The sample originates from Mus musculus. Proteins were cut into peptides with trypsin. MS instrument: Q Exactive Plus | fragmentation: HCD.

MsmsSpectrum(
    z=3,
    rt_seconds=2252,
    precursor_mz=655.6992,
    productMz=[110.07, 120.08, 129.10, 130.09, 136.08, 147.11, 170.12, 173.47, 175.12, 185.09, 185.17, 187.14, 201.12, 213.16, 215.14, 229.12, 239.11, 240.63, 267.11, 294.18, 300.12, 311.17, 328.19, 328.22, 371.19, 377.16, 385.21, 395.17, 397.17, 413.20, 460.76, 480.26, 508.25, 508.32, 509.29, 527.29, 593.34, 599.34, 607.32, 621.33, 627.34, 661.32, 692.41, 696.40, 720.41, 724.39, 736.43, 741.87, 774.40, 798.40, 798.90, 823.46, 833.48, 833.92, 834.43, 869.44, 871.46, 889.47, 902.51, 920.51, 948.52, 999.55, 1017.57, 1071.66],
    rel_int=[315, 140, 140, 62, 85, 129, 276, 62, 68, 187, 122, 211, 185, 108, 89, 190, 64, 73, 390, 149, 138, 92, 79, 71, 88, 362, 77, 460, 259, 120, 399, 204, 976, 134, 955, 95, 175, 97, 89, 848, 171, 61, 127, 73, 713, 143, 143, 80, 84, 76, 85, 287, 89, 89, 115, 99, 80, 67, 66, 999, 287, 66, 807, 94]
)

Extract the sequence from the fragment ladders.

Precursor m/z = 655.6992, charge = 3+, neutral mass = 1964.076 Da.

Here is the y series, read from the C-terminus and starting from water plus a proton (19.018):
y1 147.11: +128.09 = K
y2 294.18: +147.07 = F
y(n) 508.32: +214.14 = a mass that would fit L/I + T
y(n) 736.43: +228.11 = a mass that would fit D + L/I, or E + V, or M + P
y(n) 823.46: +87.03 = S
y(n) 920.51: +97.05 = P
y(n) 1017.57: +97.06 = P
End of the y ladder to MH+: 947.51 = a stretch that the mass alone does not identify

Here is the b series, read from the N-terminus and starting from a proton (1.007):
b2 267.11: +266.10 = a mass that would fit E + H
b3 395.17: +128.06 = Q
b4 508.25: +113.08 = L/I
b6 720.41: +212.16 = a mass that would fit L/I + V
b7 833.48: +113.07 = L/I
b8 948.52: +115.04 = D

These steps get as far as {266.10}QL{212.16}LDPPS{228.11}{214.14}FK, leaving the gaps open. L stands for leucine or isoleucine, which have the same mass.

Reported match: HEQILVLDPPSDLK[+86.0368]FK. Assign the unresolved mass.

266.10 Da is HE, whose residues add up to 266.102.
212.16 Da is LV, whose residues add up to 212.152.
228.11 Da is DL, whose residues add up to 228.111.
214.14 Da is K[+86.0368], whose residues add up to 214.132.
Total: 1964.062 Da calculated, 1964.076 Da from the precursor.

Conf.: very likely
Assignments:
imm H	110.07
imm F	120.08
y1-H2O+	129.10
y1-NH3+	130.09
y1+	147.11
int. PS	185.09
int. LV-CO	185.17
int. LD-CO	201.12
int. LV	213.16
int. LD	229.12
a2+	239.11
b2+	267.11
y2+	294.18
int. PSD	300.12
b5++	311.17
int. VLD	328.19
int. LK[+86.0368]	328.22
int. EQI	371.19
b3-H2O+	377.16
b3+	395.17
int. DPPS	397.17
int. PSDL	413.20
y7++	460.76
a4+	480.26
b4+	508.25
y3+	508.32
y8++	509.29
int. PSDLK[+86.0368]	627.34
a6+	692.41
b6+	720.41
int. PPSDLK[+86.0368]	724.39
y5+	736.43
int. PSDLK[+86.0368]F	774.40
y6+	823.46
b7+	833.48
y7-H2O+	902.51
y7+	920.51
b8+	948.52
y8-H2O+	999.55
y8+	1017.57